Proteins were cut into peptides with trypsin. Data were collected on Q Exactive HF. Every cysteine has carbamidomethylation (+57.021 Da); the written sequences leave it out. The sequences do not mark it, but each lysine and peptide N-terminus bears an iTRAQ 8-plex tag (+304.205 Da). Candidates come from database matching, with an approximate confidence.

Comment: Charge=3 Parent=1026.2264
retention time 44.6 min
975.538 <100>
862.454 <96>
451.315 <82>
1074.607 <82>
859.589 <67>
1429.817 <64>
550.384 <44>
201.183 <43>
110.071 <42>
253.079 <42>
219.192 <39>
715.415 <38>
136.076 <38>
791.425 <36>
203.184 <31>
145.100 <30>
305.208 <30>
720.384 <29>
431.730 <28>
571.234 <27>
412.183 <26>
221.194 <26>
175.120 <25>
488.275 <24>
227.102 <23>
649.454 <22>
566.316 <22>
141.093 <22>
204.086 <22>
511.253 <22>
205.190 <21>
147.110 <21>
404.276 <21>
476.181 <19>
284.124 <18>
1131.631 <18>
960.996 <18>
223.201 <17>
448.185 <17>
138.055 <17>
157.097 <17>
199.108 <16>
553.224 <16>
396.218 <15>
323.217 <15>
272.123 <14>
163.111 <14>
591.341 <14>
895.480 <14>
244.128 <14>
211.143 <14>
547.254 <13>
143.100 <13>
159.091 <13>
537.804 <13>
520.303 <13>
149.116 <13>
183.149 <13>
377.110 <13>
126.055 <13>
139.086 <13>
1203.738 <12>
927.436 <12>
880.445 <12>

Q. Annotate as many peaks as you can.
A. 451.32 is y1, 550.38 is y2, 649.45 is y3, 859.59 is y5, 1203.74 is y9, 1429.82 is y11, 715.42 is y11^2, 520.30 is b2, 591.34 is b3, 720.38 is b4, 791.43 is b5, 862.45 is b6, 975.54 is b7, 1074.61 is b8, 1131.63 is b9, 157.10 is int. VG, 183.15 is int. PL-28, 199.11 is int. PE-28, 211.14 is int. PL, 227.10 is int. PE, 272.12 is int. AEA, 284.12 is int. PEG, 571.23 is int. PEGGTE

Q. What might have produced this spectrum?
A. SQAEAAIVGM(ox)NGVVPEGGTEPLVVK
How sure: very strong
Alternatives: none close